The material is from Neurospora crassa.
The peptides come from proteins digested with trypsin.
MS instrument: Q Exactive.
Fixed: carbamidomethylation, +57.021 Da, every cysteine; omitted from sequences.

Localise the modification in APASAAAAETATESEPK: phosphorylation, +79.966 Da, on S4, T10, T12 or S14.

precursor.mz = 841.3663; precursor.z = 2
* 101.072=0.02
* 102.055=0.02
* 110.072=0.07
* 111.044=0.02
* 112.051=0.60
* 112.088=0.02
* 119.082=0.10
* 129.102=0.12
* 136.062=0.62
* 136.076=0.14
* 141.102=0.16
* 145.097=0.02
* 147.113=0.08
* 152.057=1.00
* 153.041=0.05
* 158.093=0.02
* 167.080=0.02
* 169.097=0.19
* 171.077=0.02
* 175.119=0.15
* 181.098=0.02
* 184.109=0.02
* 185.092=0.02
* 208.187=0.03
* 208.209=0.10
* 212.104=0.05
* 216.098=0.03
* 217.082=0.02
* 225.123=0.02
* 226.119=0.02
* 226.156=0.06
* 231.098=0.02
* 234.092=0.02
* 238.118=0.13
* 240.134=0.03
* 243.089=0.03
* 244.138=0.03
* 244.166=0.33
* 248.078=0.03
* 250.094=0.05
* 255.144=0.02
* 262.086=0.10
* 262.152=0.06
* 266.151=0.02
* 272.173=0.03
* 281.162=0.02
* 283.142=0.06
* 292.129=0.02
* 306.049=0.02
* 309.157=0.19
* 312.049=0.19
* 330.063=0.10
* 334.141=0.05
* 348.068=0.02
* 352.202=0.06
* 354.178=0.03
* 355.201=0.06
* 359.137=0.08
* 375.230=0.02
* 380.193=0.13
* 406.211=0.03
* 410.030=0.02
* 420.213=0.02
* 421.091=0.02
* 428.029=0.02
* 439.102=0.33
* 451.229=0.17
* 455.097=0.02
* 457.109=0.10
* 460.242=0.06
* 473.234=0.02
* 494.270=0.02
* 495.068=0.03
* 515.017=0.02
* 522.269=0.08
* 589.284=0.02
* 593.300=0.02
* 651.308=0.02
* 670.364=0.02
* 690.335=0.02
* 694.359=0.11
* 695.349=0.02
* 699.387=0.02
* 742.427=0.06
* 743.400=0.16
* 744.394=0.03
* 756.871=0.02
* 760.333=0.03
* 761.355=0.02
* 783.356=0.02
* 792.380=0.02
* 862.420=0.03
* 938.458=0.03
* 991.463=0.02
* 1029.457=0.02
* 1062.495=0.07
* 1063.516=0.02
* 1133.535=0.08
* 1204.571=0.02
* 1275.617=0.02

The site is S4, and the peptide is written APAS(+79.97)AAAAETATESEPK. y8 at 862.420, y10 at 1062.495 and y11 at 1133.535: consistent with S4, not with T10. Compatible with y8 at 862.420, y10 at 1062.495 and y11 at 1133.535: S4. Not compatible: T12. The observation of y4 at 460.242, y10 at 1062.495 and y11 at 1133.535 is consistent with S4 and inconsistent with S14.

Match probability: 99%
Ions assigned:
  244.166 y2
  169.097 b2
  309.157 b4-H3PO4
  451.229 b6-H3PO4
  141.102 a2
  380.193 b5-H3PO4
  129.102 y1-H2O
  1133.535 y11
  522.269 b7-H3PO4
  147.113 y1
  1062.495 y10
  355.201 y3-H2O
  226.156 y2-H2O
  460.242 y4
  240.134 b3
  862.420 y8
  589.284 y5
  756.871 y16-H3PO4(2+)
  792.380 p-H3PO4(2+)
  991.463 y9
  690.335 y6
  102.055 immonium E
  1275.617 y13
  1204.571 y12
  593.300 b8-H3PO4